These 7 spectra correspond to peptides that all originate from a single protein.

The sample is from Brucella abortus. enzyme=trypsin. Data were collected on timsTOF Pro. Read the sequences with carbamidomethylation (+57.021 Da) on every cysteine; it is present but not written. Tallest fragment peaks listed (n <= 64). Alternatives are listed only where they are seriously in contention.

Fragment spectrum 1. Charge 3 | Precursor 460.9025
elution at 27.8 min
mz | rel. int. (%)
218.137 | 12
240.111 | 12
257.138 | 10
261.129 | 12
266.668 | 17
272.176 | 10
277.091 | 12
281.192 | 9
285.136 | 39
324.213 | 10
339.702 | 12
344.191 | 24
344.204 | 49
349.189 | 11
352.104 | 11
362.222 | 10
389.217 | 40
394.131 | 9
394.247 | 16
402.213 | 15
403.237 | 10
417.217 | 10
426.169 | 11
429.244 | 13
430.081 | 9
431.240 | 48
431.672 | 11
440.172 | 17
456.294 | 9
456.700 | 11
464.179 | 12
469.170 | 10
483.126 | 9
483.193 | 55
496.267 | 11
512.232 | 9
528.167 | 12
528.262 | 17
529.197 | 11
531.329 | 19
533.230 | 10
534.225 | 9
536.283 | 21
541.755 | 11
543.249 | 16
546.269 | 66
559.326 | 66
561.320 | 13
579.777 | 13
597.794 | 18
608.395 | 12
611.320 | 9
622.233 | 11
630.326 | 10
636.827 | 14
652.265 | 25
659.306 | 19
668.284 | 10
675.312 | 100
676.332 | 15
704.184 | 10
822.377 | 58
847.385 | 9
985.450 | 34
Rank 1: GLKPYFEDFHK, 99%
Ion assignments:
ion	m/z
b3-H2O	281.192
KPY internal	389.217
y3	431.240
y4-H2O	528.262
a5	531.329
y8-NH3²⁺	533.230
y8²⁺	541.755
y4	546.269
b5	559.326
PYFED internal	652.265
y5	675.312
y6	822.377
y7	985.450

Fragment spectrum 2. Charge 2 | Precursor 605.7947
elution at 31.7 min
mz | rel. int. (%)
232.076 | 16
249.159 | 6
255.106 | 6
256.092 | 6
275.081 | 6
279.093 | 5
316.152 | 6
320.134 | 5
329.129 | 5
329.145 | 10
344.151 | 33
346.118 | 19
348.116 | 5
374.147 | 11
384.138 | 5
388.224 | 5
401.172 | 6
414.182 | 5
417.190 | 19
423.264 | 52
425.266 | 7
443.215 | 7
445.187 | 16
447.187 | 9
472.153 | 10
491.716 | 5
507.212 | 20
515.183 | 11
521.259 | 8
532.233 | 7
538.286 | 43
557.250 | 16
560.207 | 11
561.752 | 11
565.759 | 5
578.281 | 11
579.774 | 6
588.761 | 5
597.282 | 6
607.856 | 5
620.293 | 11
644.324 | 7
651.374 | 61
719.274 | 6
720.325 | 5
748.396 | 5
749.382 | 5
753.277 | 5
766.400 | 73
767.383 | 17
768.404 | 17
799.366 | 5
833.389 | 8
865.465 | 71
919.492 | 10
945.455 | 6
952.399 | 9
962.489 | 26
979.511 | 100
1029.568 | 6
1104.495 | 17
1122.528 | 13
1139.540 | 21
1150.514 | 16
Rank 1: ACNVDLDYLK, 99%
Ion assignments:
ion	m/z
b2	232.076
CN internal	275.081
NVD internal	329.145
b3	346.118
CNV internal	374.147
a4	417.190
y3	423.264
VDLD internal	443.215
b4	445.187
DLDY internal	507.212
y4-NH3	521.259
y4	538.286
b5	560.207
y9-NH3²⁺	561.752
p-NH3²⁺	597.282
y5	651.374
y6-H2O	748.396
y6-NH3	749.382
y6	766.400
y7	865.465
y8-NH3	962.489
y8	979.511
y9-NH3	1122.528
y9	1139.540

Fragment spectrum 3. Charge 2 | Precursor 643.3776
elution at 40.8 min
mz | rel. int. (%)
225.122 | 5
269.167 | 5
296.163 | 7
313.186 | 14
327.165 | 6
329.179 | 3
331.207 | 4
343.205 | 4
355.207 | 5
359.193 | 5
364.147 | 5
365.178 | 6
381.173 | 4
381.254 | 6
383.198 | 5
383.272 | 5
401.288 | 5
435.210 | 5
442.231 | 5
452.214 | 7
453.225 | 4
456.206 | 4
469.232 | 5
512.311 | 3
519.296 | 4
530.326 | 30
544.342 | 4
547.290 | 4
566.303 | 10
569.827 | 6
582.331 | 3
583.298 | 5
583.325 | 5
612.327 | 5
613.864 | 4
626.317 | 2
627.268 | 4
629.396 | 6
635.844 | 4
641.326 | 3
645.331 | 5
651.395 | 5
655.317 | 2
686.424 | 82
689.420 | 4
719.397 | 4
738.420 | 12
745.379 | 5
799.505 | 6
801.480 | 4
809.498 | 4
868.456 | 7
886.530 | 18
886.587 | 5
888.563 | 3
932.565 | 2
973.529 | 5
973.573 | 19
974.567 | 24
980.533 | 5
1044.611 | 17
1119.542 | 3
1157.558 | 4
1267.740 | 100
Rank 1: QLASSLGVELLR, 99%
Ion assignments:
ion	m/z
b2-NH3	225.122
b3-NH3	296.163
b3	313.186
LASS internal	359.193
b4-NH3	383.198
y3	401.288
b5-H2O	469.232
y4-H2O	512.311
y4	530.326
b6-H2O	582.331
b6-NH3	583.298
y5	629.396
y6	686.424
b8-H2O	738.420
y7	799.505
b9-NH3	868.456
y8	886.530
y9	973.573
b10-H2O	980.533
y10	1044.611

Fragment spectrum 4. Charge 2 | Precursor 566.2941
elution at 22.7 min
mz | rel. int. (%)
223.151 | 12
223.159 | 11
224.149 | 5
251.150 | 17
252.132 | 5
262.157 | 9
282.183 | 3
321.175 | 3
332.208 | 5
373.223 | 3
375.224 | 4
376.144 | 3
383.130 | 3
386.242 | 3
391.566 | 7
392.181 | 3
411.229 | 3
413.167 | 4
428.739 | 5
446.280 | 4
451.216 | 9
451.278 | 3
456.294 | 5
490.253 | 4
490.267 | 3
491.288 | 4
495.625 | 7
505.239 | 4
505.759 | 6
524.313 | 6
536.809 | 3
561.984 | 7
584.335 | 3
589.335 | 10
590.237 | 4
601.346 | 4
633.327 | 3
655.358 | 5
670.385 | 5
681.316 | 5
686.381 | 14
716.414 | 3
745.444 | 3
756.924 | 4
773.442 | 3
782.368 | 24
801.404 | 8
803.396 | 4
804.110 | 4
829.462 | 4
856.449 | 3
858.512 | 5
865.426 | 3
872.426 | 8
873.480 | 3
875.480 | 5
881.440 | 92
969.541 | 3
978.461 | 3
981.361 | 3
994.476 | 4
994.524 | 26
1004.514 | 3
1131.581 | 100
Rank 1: HIVTDYIDR, 99%
Ion assignments:
ion	m/z
a2	223.159
b2	251.150
b3-H2O	332.208
DYI internal	392.181
y5	681.316
y6	782.368
y7	881.440
y8	994.524
p	1131.581

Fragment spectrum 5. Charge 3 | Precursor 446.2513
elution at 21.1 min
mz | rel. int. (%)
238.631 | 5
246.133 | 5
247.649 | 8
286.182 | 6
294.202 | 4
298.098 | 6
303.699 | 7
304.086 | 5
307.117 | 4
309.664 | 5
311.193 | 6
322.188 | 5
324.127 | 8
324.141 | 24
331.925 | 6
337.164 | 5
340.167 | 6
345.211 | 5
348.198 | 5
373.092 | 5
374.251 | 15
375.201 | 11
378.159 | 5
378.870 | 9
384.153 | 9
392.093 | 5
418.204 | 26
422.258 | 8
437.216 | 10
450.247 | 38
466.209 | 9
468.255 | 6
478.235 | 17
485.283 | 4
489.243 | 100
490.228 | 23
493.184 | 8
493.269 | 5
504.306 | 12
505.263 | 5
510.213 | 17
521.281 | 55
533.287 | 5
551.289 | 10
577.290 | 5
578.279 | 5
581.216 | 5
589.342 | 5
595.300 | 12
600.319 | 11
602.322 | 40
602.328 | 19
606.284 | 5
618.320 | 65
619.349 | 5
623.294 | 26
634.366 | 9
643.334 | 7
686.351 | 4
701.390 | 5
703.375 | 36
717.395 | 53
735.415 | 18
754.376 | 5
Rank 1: ALHQALTIANER, 99%
Ion assignments:
ion	m/z
b3	322.188
HQA internal	337.164
y3	418.204
b4	450.247
y4	489.243
b5	521.281
y5	602.328
b6	634.366
y6-NH3	686.351
y6	703.375
b7	735.415
Likely co-fragmented peptide: WHADIVDEARK [z=3] - y3 374.251, b4 510.213, y5 618.320, b5 623.294, y6 717.395

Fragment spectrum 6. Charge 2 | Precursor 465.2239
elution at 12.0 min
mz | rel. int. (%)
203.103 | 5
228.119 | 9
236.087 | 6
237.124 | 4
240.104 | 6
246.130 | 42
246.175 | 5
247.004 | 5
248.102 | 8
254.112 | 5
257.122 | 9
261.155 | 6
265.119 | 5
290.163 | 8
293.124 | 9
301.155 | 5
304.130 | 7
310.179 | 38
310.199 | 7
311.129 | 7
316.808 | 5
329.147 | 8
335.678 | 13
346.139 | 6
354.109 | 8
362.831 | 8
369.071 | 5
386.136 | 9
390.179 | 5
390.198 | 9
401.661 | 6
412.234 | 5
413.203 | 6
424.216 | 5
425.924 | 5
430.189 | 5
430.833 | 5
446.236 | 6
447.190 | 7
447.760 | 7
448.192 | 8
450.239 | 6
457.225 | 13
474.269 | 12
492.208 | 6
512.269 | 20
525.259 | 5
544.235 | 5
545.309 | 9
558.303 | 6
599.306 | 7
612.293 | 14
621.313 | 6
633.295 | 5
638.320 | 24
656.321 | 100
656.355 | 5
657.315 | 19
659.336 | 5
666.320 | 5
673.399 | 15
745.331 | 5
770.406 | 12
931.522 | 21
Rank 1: CIGSTTYK, 99%
Ion assignments:
ion	m/z
a2	246.130
y2	310.179
y4	512.269
y5	599.306
y6-H2O	638.320
y6	656.321

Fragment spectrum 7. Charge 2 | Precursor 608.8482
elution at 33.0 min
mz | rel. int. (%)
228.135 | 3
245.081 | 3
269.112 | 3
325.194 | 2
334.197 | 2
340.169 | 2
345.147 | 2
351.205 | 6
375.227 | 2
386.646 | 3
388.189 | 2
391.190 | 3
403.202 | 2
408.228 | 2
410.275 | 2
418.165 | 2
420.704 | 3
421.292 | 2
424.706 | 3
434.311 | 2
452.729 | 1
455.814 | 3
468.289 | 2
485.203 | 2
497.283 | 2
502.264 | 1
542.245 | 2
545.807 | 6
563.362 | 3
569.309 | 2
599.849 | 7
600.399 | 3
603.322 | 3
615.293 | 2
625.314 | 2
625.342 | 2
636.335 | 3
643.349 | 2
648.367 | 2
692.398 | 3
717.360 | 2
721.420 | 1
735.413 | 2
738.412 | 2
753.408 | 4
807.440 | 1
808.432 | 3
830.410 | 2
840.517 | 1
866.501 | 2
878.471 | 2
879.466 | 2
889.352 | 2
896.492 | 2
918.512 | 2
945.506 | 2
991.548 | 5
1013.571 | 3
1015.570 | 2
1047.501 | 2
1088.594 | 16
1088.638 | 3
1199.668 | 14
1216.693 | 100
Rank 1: KPLADEVLFGK, 99%
Ion assignments:
ion	m/z
y3	351.205
b4	410.275
y5	563.362
p-H2O²⁺	599.849
b6-H2O	636.335
y6	692.398
b7-H2O	735.413
b7	753.408
y7	807.440
b8	866.501
y8	878.471
y9	991.548
b9	1013.571
y10	1088.594
p	1216.693
Likely co-fragmented peptide: AVAAGMNPMDLK [z=2] - y3 375.227, y5 603.322, b7 615.293, y6 717.360, y10 1047.501

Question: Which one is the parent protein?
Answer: ClpA, ATP-dependent Clp protease, ATP-binding subunit ClpA (clpA, Q57CX0).

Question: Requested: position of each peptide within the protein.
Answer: ALHQALTIANER (11-22), ACNVDLDYLK (48-57), HIVTDYIDR (58-66), CIGSTTYK (330-337), GLKPYFEDFHK (372-382), QLASSLGVELLR (519-530), KPLADEVLFGK (726-736).

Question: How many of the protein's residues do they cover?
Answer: Residue count: 73 covered of 824 total (9%).